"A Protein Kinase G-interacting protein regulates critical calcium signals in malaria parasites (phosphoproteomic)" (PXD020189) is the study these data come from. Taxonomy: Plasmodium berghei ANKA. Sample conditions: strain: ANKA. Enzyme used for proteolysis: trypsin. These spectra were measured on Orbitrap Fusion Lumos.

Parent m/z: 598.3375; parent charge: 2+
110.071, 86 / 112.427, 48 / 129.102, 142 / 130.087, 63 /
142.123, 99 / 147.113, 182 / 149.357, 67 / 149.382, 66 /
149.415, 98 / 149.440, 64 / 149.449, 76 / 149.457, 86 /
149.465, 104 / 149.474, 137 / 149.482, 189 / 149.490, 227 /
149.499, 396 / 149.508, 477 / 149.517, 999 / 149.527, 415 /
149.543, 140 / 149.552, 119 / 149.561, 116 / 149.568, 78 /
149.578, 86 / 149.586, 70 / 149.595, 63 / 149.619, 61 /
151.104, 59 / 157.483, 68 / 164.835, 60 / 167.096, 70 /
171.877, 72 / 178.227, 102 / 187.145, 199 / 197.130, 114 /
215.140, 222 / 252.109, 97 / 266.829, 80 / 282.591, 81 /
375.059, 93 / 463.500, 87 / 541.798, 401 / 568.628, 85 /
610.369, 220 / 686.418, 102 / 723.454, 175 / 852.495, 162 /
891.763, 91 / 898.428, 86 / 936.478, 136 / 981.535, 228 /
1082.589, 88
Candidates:
1. LTEEIHNVLK (prob. 99%)
Modified residues: none | Chemical formula: C53H90N14O17 | Error: -0.3 ppm | Matched intensity: 30% | Backbone bonds with an ion: 7 of 9 | Protein's organism: Plasmodium berghei | Stretches of unproven order: H6-V8
What each peak is: immonium H (110.071) | y1-H2O (129.102) | y1-NH3 (130.087) | y1 (147.113) | a2 (187.145) | b2-H2O (197.130) | b2 (215.140) | y9++ (541.798) | y5 (610.369) | y6 (723.454) | y7 (852.495) | b8 (936.478) | y8 (981.535) | y9 (1082.589)